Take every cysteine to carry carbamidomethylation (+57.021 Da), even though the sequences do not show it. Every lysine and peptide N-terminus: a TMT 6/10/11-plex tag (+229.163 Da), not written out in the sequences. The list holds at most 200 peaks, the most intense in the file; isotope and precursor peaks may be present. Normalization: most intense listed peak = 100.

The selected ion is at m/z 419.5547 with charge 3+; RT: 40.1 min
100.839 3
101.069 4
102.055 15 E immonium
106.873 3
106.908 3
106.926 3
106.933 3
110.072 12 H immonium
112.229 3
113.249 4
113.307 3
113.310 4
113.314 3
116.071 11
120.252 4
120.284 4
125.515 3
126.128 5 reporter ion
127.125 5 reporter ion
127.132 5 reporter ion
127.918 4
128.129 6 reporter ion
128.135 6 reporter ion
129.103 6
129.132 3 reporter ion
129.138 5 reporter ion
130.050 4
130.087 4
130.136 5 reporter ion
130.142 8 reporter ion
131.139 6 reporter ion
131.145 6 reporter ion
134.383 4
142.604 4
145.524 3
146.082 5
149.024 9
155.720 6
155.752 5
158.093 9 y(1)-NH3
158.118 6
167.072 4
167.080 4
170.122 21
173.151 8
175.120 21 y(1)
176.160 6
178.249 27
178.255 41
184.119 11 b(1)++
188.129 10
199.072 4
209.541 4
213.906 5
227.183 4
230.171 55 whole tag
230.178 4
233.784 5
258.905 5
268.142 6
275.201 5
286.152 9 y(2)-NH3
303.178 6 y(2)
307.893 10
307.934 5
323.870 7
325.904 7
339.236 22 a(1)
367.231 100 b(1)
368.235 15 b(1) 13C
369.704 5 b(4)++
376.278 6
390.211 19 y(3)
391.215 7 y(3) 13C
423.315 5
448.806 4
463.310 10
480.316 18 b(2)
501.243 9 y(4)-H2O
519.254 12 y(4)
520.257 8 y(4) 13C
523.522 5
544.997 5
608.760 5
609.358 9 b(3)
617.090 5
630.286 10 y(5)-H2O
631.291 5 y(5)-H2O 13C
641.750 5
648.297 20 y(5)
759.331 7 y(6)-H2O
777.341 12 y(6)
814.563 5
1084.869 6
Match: HLEEESQR - very high
Monoisotopic mass: 1255.6360 Da | Cleavages seen: 7 of 7 | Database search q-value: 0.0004 | Protein: Methyl-accepting chemotaxis sensory transducer (Dhaf_3136, B8G098) | Order taken from the database: none

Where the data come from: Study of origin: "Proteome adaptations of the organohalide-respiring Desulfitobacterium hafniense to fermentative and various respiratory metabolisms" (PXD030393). Organism(s): Desulfitobacterium hafniense DCB-2. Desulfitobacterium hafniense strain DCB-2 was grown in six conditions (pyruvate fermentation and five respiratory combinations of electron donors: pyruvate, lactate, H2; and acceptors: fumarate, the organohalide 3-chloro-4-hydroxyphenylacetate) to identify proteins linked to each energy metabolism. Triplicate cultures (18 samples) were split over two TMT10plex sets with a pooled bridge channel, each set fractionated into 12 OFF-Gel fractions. The sample: strain: DCB-2; material: cells; extract: OFF-Gel peptide fraction; fraction: 04. The peptides come from proteins digested with trypsin. The mass spectrometer used was Orbitrap Fusion Lumos, with HCD as the fragmentation method.